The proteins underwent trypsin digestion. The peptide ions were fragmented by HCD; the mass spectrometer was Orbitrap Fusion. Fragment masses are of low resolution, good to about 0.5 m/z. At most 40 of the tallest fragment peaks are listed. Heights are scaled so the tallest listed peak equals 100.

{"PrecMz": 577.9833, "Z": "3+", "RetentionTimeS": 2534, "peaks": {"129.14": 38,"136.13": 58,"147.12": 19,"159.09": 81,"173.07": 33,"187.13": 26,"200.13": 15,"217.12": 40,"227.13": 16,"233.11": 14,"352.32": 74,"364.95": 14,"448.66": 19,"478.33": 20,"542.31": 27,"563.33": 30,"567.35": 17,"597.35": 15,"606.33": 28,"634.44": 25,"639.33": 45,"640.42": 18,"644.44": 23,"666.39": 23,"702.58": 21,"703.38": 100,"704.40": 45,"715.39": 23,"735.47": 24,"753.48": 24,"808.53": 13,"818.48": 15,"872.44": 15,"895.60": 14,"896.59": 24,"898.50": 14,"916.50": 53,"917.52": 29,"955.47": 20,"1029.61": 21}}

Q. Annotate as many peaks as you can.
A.
y1 +K 147.12
y6 606.33
y7 +P 703.38
y7++ 352.32
b5 567.35
b6 +V 666.39
b7 +S 753.48
b8 +Y 916.50
b9 +L 1029.61
y1-H2O 129.14
y2-NH3 217.12
b7-H2O 735.47
b8-H2O 898.50
imm Y 136.13
y7 isotope 704.40
b8 isotope 917.52

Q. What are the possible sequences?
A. KPELVVSYLPPGM[+15.9949]ASK
Est. probability: 98%